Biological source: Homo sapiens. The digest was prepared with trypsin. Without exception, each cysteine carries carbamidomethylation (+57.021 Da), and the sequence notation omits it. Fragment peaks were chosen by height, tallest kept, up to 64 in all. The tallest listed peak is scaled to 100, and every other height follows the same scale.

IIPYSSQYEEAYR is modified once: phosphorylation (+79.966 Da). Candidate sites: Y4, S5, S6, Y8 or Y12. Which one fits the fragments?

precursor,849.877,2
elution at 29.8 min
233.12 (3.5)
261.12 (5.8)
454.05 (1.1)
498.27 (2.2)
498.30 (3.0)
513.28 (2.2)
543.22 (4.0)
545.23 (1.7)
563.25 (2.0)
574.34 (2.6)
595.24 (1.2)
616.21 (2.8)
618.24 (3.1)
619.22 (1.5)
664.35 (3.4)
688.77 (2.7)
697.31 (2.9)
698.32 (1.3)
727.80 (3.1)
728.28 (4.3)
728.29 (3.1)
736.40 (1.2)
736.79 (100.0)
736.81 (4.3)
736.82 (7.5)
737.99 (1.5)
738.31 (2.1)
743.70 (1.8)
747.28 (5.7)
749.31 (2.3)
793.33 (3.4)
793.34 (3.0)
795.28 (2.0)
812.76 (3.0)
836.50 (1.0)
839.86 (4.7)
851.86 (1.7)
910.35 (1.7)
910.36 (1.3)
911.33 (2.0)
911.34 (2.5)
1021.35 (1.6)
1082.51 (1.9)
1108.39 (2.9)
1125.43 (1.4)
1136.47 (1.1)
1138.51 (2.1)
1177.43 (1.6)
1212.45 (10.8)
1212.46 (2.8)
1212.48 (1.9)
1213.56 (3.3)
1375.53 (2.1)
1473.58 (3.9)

The site turns out to be Y12: IIPYSSQYEEAY[Phospho]R. Supporting ion data: y4 at 618.24 and y5 at 747.28. Fit: Y12, not Y8. The ion evidence from y4 at 618.24, y5 at 747.28 and y6 at 910.35 matches a modified Y12 and not a modification on S6. A modification at Y12 accounts for b5 at 574.34, y4 at 618.24 and y5 at 747.28, whereas one at S5 does not.

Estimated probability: 0.99
Explained peaks: internal-PYSSQ = 563.25, b5 = 574.34, y4 = 618.24, y11-H2O++ = 727.80, y11-NH3++ = 728.28, y11++ = 736.79, y5 = 747.28, y12++ = 793.33, y6 = 910.35, y7-NH3 = 1021.35, y8-NH3 = 1108.39, y8 = 1125.43, y9 = 1212.46, y10 = 1375.53